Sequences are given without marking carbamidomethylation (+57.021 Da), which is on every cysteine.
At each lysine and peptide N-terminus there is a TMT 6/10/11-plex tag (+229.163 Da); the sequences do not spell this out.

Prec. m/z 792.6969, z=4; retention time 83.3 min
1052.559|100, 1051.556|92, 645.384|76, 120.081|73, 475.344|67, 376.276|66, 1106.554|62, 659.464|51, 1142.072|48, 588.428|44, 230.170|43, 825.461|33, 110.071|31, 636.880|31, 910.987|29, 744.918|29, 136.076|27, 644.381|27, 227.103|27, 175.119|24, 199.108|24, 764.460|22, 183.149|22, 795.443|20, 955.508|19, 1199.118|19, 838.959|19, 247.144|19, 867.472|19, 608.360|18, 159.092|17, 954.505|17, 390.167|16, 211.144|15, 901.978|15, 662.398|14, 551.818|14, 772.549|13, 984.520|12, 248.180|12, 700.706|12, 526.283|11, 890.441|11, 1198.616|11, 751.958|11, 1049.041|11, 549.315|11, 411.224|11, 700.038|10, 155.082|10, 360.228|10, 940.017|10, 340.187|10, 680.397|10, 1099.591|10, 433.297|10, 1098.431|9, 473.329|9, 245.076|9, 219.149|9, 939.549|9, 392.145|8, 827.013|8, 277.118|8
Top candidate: DIEQSIKSETSGSFEDALLAIVK
Estimated probability: 99%
Also possible: -
Modifications: only the fixed ones
Precursor mass error: +0.1 ppm
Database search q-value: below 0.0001
Protein: Annexin A4 (Anxa4, P97429)
Taxon: Mus musculus
Precursor neutral mass: 3166.758 Da
Order not shown by the fragments: D1-K7
What each peak is: 120.081: imm(F), 230.170: whole tag, 245.076: internal ED, 277.118: internal FE, 376.276: y1, 392.145: internal FED, 475.344: y2, 588.428: y3, 636.880: b7²⁺, 659.464: y4, 680.397: b8²⁺, 744.918: b9²⁺, 772.549: y5, 795.443: b10²⁺, 838.959: b11²⁺, 867.472: b12²⁺, 901.978: b13-H2O²⁺, 910.987: b13²⁺, 984.520: b14²⁺, 1049.041: b15²⁺, 1106.554: b16²⁺, 1142.072: b17²⁺, 1198.616: b18²⁺, 1199.118: b18²⁺ isotope

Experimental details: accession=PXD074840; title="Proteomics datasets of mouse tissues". The sample comes from Mus musculus. Sample conditions: strain: C57BL/6N; sex: male and female mixed in TMT set. The protease here was trypsin. Peptides were fragmented with HCD and the spectra were recorded on Orbitrap Exploris 240.